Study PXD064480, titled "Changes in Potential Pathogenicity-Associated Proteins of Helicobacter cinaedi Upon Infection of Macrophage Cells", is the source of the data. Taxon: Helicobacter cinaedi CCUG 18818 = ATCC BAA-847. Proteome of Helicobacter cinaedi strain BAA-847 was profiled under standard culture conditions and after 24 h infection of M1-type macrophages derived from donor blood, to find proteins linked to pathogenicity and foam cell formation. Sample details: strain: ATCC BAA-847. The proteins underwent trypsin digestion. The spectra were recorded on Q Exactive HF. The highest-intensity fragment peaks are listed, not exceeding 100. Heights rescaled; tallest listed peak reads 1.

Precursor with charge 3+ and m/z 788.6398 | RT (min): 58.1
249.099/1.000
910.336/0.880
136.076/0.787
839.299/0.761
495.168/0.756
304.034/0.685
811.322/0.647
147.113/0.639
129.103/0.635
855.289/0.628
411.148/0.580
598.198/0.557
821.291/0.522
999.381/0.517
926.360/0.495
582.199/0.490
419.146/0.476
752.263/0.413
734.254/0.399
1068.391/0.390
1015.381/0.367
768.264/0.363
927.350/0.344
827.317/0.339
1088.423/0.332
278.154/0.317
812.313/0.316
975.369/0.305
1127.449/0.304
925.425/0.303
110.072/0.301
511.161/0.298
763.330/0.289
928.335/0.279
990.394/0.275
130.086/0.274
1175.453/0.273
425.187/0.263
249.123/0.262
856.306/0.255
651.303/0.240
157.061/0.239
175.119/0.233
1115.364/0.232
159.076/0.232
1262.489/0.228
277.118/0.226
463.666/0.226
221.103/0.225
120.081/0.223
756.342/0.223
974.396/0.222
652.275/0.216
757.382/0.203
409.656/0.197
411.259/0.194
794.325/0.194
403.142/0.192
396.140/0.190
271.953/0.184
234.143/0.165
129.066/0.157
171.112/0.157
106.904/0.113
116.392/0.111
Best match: (pyro)-QHM(ox)DSSTSAASSSNYC(cam)NQMMK [85%]; else (pyro)-QHMDSSTSAASSSNYC(cam)NQM(ox)MK [15%]
Calculated monoisotopic mass: 2362.8923 Da
Share of listed intensity explained: 38%
Bonds covered: 13 of 20
Protein: Ribonuclease pancreatic (RNASE1, P61823)
Residues: 37-57
Species: Bos taurus
Neutral mass: 2362.898 Da
Order not fixed by the main ion series: Q1-H2, S6-A10, N17-M19
Assignments for the leading candidate: 110.072 (immonium H), 129.103 (y1-H2O), 130.086 (y1-NH3), 136.076 (immonium Y), 147.113 (y1), 221.103 (a2), 249.099 (b2), 278.154 (y2), 396.140 (b3), 403.142 (internal-C(cam)NQ), 463.666 (b9-H2O++), 511.161 (b4), 598.198 (b5), 651.303 (y5), 768.264 (b7-H2O), 811.322 (y6), 855.289 (b8-H2O), 974.396 (y7), 1015.381 (b10), 1088.423 (y8), 1175.453 (y9), 1262.489 (y10)